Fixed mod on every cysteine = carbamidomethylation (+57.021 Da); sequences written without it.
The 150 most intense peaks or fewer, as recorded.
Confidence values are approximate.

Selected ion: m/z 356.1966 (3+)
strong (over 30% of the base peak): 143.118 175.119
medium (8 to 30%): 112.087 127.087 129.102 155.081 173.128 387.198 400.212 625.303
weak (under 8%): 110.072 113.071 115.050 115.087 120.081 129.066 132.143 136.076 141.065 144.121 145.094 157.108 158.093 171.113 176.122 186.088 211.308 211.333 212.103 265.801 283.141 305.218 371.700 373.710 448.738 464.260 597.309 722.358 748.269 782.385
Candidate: GIPGGAARPDR, 99%
PTMs: none; Calculated mass: 1065.5679 Da; Mass error: +0.0 ppm; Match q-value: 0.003; Precursor neutral mass: 1065.568 Da
Ions assigned: 112.087 [immonium R-NH3], 115.050 [int. GG], 127.087 [int. PG-CO], 129.066 [int. GA], 143.118 [a2], 144.121 [a2 isotope], 155.081 [int. PG], 157.108 [y1-H2O], 158.093 [y1-NH3], 171.113 [b2], 175.119 [y1], 176.122 [y1 isotope], 186.088 [int. GGA], 212.103 [int. PGG], 283.141 [int. PGGA], 371.700 [y7++], 387.198 [y3], 400.212 [y8++], 448.738 [y9++], 597.309 [y5-NH3], 782.385 [y8-NH3]

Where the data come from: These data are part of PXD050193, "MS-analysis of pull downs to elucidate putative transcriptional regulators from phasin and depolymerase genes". Organism of origin: Cupriavidus necator H16. Experimental condition: strain: Re2058/pCB113 (derived from H16); material: promoter pull-down eluate from crude protein extract; medium: mineral salts medium with canola oil and urea; treatment: promoter DNA pull-down. Protease: trypsin. The spectra were recorded on Q Exactive HF. Fragment peaks have been charge-reduced to 1+ wherever their charge could be determined.